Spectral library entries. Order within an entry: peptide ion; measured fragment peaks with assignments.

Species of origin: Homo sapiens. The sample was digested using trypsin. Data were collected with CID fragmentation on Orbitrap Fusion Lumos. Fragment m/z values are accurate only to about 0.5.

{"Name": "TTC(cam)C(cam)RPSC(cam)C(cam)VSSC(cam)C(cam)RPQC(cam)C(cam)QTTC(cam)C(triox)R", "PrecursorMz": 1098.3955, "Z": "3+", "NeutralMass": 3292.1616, "mz": [469.79, 486.27, 587.30, 679.38, 688.33, 697.37, 919.65, 935.88, 940.47, 958.33, 962.93, 967.14, 968.13, 976.59, 989.52, 997.78, 998.51, 1006.59, 1007.52, 1016.48, 1029.64, 1031.49, 1035.64, 1036.66, 1038.24, 1042.97, 1047.10, 1054.50, 1055.65, 1065.09, 1069.49, 1070.96, 1072.02, 1079.72, 1080.38, 1081.17, 1087.14, 1114.13, 1160.21, 1239.71, 1282.69, 1283.62, 1299.30, 1303.53, 1304.36, 1305.16, 1308.25, 1309.04, 1345.31, 1354.29, 1355.20, 1361.60, 1362.65, 1363.59, 1369.59, 1386.58, 1395.87, 1404.49, 1405.28, 1440.73, 1457.84, 1471.96, 1560.46, 1561.25], "intensity": [96, 201, 193, 254, 129, 102, 147, 97, 98, 89, 114, 1000, 479, 89, 163, 109, 100, 332, 109, 109, 94, 221, 98, 106, 105, 104, 125, 104, 153, 137, 152, 126, 128, 425, 346, 218, 161, 94, 231, 108, 361, 205, 110, 237, 416, 137, 526, 257, 154, 392, 104, 751, 343, 194, 114, 164, 106, 154, 308, 125, 94, 100, 106, 95], "ion": ["", "y3", "y4", "b5", "y5", "", "y13++", "", "", "", "y14++", "b15++", "", "", "", "", "", "y15++", "", "", "", "", "", "", "", "", "y16-H2O++", "", "", "y24+++", "", "", "", "b17++", "", "", "", "", "", "b19++", "b10", "b10 isotope", "", "b20++", "", "", "y20++", "", "b21-H2O++", "b21++", "", "y10", "y10 isotope", "", "b11", "", "b22-H2O++", "b22++", "", "", "", "", "b24++", ""]}
Match confidence: probable, 90%